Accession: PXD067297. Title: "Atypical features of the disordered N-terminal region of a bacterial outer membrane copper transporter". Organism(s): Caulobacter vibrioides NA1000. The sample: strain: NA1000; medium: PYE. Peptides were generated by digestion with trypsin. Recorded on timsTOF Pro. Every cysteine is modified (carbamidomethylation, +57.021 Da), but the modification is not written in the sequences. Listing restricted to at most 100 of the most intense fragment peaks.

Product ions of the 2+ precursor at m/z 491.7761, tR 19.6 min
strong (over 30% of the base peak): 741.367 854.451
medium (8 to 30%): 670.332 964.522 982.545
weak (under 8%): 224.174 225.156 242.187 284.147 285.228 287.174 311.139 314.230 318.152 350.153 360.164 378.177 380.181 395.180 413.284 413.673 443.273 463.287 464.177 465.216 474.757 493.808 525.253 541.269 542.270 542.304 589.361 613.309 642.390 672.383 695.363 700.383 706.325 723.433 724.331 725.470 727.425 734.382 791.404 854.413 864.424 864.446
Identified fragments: 741.367 (y7) | 854.451 (y8) | 982.545 (prec) | 670.332 (y6) | 542.270 (y4) | 613.309 (y5) | 311.139 (FY internal) | 791.404 (b8-NH3) | 224.174 (b2-H2O) | 378.177 (y3-NH3) | 225.156 (b2-NH3) | 285.228 (a3) | 242.187 (b2) | 734.382 (b7-NH3)
Proposed peptide: KLAGAFYGR (near certain, 99%)
Precursor mass error: -2.0 ppm
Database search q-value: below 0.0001
From protein: Ubiquinol-cytochrome C reductase chaperone (CCNA_01429, A0A0H3C9C4)
Position in protein: 102-110
Organism: Caulobacter vibrioides
Precursor neutral mass: 981.538 Da
Residues whose order the peaks leave open: F6-R9